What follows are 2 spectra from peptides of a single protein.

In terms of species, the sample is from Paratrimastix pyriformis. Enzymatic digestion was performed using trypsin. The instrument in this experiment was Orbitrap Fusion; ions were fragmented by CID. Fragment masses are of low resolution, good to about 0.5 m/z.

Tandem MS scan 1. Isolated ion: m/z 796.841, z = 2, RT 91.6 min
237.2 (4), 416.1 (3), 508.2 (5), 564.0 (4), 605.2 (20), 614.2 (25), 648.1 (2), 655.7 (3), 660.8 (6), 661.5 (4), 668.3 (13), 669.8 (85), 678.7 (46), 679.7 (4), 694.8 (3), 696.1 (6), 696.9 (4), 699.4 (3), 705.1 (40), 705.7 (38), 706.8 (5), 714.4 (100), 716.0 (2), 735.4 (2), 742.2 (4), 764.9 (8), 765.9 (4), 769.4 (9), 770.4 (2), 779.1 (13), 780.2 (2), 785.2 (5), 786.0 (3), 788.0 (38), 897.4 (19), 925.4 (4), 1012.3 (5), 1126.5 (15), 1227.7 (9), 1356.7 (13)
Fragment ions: 788.0 parent-H2O++; 897.4 b5; 1126.5 b7; 668.3 b3; 1356.7 b9; 1227.7 b8; 769.4 b4; 1012.3 b6; 508.2 b2; 925.4 y8; 237.2 y2; 770.4 b4 iso1
Interpretation: [+229.1629]-DYC[+57.0215]TQDNTEAF
Conf.: 99%

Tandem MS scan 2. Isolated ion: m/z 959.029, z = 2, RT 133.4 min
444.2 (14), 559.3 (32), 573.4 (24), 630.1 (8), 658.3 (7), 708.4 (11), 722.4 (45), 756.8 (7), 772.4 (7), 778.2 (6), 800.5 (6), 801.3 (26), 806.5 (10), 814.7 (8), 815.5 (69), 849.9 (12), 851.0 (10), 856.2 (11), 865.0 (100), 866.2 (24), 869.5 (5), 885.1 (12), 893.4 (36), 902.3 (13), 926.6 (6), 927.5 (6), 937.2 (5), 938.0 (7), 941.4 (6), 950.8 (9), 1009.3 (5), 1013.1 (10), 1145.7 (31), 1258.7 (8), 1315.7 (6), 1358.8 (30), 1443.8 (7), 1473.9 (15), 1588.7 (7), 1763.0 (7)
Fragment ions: 865.0 b11++; 815.5 b10++; 722.4 b9++; 893.4 b12++; 559.3 b3; 1145.7 b6; 1358.8 y10; 573.4 b6++; 1473.9 y11; 444.2 b2; 856.2 b11-H2O++; 806.5 b10-H2O++; 1258.7 b7; 630.1 b7++; 1588.7 y12; 772.4 y7; 1443.8 b9; 1315.7 b8; 869.5 y8-H2O
Interpretation: [+229.1629]-VDDNK[+229.1629]DLGQWVGL
Conf.: 99%

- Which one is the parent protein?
  40S ribosomal protein S12 (PAPYR_5805, A0ABQ8UL29).

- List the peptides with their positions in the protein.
  VDDNKDLGQWVGL (336-348), DYCTQDNTEAF (370-380).

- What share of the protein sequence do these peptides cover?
  Residues covered: 24; residues in the protein: 393; coverage: 6%.